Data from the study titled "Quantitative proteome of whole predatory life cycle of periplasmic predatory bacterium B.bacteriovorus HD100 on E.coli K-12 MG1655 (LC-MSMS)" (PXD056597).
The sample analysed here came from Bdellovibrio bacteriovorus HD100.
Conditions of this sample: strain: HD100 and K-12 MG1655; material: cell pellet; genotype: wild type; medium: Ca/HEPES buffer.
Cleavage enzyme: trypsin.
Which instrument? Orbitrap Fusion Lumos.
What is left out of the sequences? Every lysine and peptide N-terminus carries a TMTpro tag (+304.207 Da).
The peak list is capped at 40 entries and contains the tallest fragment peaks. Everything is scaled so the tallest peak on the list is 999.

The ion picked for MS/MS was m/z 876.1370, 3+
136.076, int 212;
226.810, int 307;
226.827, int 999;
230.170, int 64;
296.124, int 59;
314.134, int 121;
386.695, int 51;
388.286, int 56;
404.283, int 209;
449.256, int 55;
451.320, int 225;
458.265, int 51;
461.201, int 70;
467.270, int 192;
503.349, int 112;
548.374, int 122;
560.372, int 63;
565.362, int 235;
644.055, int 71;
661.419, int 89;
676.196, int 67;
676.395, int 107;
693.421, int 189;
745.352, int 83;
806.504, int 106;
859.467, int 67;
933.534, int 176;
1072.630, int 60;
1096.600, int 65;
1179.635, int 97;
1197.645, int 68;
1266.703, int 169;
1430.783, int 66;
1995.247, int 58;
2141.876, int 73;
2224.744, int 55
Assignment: VVGTTNGYTYPTDFLQNK
Est. probability: 0.99
PTMs: only the fixed ones
Molecular formula: C107[13C]14H186N24[15N]4O36
Monoisotopic mass: 2625.3936 Da
Backbone bonds with an ion: 12 of 17
Protein match: Amino acid ABC transporter, periplasmic amino acid-binding (Bd2089, Q6MLC3)
Location: 137-154
Taxon: Bdellovibrio bacteriovorus
Annotation: 451.320 [y1] | 565.362 [y2] | 693.421 [y3] | 806.504 [y4] | 1266.703 [y8] | 404.283 [b1] | 503.349 [b2] | 560.372 [b3] | 661.419 [b4] | 933.534 [b7] | 1096.600 [b8] | 1197.645 [b9] | 676.395 [y3-17] | 1179.635 [b9-18] | 296.124 [internal PTD-18] | 314.134 [internal PTD] | 461.201 [internal PTDF] | 136.076 [immonium Y]